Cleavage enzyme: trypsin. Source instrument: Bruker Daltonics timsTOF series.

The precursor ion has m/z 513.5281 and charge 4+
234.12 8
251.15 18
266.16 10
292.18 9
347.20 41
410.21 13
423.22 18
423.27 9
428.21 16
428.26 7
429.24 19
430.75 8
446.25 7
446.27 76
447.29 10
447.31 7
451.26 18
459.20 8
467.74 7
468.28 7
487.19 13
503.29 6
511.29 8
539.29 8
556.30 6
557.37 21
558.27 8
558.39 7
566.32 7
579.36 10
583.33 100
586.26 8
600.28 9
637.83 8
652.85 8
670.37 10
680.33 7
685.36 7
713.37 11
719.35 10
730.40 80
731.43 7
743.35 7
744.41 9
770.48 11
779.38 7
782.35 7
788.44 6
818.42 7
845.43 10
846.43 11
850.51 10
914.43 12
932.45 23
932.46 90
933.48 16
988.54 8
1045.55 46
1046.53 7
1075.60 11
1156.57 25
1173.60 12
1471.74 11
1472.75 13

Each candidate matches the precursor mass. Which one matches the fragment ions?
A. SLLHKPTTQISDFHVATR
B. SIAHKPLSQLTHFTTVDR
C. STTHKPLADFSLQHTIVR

A

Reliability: 99%
Matched peaks: int(LH) 251.15, int(HK) 266.16, y3 347.20, y7++ 423.22, a4 423.27, int(PTTQ) 428.21, y4-H2O 428.26, y4-NH3 429.24, b8-H2O++ 430.75, y4 446.27, b4 451.26, b5 579.36, y5 583.33, y11++ 637.83, b12-NH3++ 652.85, y6-NH3 713.37, y6 730.40, y7 845.43, y7 13C 846.43, y8 932.46, b9-H2O 988.54, y9 1045.55, y10-NH3 1156.57, y10 1173.60, y13 1472.75